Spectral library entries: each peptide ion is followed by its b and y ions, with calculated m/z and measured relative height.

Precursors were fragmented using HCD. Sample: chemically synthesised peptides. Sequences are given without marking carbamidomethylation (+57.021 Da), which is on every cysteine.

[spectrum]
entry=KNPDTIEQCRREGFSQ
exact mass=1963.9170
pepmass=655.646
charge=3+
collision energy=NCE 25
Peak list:
147.076, 34 = y1
243.145, 119 = b2
584.270, 34 = y9++
755.857, 85 = y12++
813.370, 17 = y13++
861.897, 1000 = y14++
918.918, 390 = y15++

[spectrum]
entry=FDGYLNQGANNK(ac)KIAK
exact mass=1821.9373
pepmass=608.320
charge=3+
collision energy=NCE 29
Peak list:
147.113, 90 = y1
218.150, 150 = y2
263.103, 340 = b2
320.124, 190 = b3
331.234, 90 = y3
429.264, 10 = y7++
459.329, 50 = y4
483.187, 40 = b4
493.293, 90 = y9++
557.322, 80 = y10++
614.344, 440 = y11++
629.434, 40 = y5
670.886, 600 = y12++
743.477, 40 = y6
752.418, 150 = y13++
780.928, 1000 = y14++
838.442, 520 = y15++
857.520, 120 = y7
928.557, 50 = y8
985.579, 270 = y9
1113.637, 60 = y10
1227.680, 80 = y11

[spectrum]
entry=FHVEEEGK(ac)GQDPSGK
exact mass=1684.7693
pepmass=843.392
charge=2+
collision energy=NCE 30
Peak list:
204.134, 120 = y2
285.135, 1000 = b2
384.203, 430 = b3
388.219, 870 = y4
503.246, 60 = y5
513.246, 150 = b4
642.288, 120 = b5
688.326, 230 = y7
769.858, 320 = y14++
771.331, 50 = b6
858.432, 40 = y8
998.458, 110 = b8
1044.496, 140 = y10
1183.538, 70 = b10
1298.565, 380 = b11
1302.581, 390 = y12
1401.649, 410 = y13

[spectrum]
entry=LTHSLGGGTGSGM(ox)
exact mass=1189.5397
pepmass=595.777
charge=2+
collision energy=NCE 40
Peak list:
166.053, 1000 = y1
223.075, 770 = y2
310.107, 140 = y3
352.198, 240 = b3
367.128, 80 = y4
439.230, 280 = b4
468.176, 30 = y5
552.314, 60 = b5
609.336, 110 = b6
666.357, 80 = b7
723.378, 60 = b8
824.426, 40 = b9
881.448, 30 = b10
976.415, 30 = y11